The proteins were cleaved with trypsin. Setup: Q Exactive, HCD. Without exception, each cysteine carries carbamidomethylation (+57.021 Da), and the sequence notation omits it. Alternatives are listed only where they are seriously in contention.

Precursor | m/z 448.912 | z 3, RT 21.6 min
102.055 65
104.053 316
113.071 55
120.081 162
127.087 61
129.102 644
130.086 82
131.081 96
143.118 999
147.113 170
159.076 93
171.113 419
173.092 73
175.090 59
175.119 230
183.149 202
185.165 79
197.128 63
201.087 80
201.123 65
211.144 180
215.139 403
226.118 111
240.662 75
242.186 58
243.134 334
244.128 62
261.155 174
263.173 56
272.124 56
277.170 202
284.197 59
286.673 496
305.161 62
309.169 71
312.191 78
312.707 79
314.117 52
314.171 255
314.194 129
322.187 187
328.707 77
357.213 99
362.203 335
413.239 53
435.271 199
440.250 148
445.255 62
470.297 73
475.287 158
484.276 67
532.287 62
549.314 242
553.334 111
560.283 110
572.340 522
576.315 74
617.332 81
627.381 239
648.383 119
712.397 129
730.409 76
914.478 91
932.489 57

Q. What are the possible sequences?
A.
#1 AVIEAMGTPLTNK (confidence 99%)

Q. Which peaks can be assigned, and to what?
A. 102.055 = imm. E, 104.053 = imm. M, 129.102 = y1-H2O, 130.086 = y1-NH3, 131.081 = y2²⁺, 143.118 = a2, 147.113 = y1, 159.076 = int. GT, 171.113 = b2, 173.092 = y3-NH3²⁺, 183.149 = int. PL-CO, 197.128 = int. LT-H2O, 201.087 = int. EA, 211.144 = int. PL, 215.139 = int. LT, 243.134 = int. IE, 244.128 = y2-NH3, 261.155 = y2, 284.197 = b3, 286.673 = y5²⁺, 312.191 = int. TPL, 314.171 = int. IEA, 362.203 = y3, 413.239 = b4, 475.287 = y4, 484.276 = b5, 572.340 = y5, 712.397 = y7-H2O, 730.409 = y7, 914.478 = y9-H2O, 932.489 = y9

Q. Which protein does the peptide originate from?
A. Serine hydroxymethyltransferase (glyA, A3DEB1, Acetivibrio thermocellus), residues 41 to 53.

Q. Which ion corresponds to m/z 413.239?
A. The peak at m/z 413.239 comes from b4, that is, the first 4 residues (AVIE), charge 1+.

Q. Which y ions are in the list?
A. y1, y2, y3, y4, y5, y7 and y9.

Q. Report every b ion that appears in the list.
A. b2, b3, b4 and b5.